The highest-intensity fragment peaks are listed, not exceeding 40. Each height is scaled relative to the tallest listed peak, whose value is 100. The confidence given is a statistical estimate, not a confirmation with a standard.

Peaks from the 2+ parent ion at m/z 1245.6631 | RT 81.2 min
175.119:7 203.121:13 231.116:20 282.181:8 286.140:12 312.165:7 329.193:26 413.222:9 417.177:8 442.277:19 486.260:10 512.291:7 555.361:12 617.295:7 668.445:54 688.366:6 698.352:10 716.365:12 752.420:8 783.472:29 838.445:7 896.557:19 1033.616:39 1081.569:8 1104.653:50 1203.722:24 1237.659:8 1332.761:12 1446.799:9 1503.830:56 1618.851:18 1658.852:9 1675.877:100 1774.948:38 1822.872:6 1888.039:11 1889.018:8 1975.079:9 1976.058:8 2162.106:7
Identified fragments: 175.119 y(1)+ +R, 329.193 y(3)+ +GP, 442.277 y(4)+ +I, 555.361 y(5)+ +I, 668.445 y(6)+ +L, 783.472 y(7)+ +D, 896.557 y(8)+ +I, 1033.616 y(9)+ +H, 1104.653 y(10)+ +A, 1203.722 y(11)+ +V, 1332.761 y(12)+ +E, 1446.799 y(13)+ +N, 1503.830 y(14)+ +G, 752.420 y(14)++, 1618.851 y(15)+ +D, 1675.877 y(16)+ +G, 838.445 y(16)++, 1774.948 y(17)+ +V, 1888.039 y(18)+ +L, 231.116 b(2)+ +VM, 716.365 b(7)+, 1822.872 b(18)+, 2162.106 b(21)+ +LII, 1081.569 b(21)++, 312.165 y(3)-NH3+, 1658.852 y(16)-NH3+, 698.352 b(7)-H2O+, 203.121 a(2)+, 688.366 a(7)+, 286.140 internal VGE, 417.177 internal MVGE
First choice: VMVGESLVGDGNEVAHIDLIIGPR
Reliability: 90%
Molecular formula: C108H180N30O35S; Mass error: +6.8 ppm; Share of listed intensity explained: 90%; Backbone bonds with an ion: 18 of 23; Precursor neutral mass: 2489.312 Da; Residues the ladder does not order: V1-M2, V3-S6, G22-P23

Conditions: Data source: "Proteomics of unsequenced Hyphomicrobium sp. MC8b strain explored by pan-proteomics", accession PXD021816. The sample was taken from Hyphomicrobium sp. MC8b. Recorded for this sample: strain: MC8b; material: cells; medium: mineral minimal medium; time: exponential phase; genome: PRJEB40967. Cleavage enzyme: trypsin. Spectrometer: Q Exactive HF.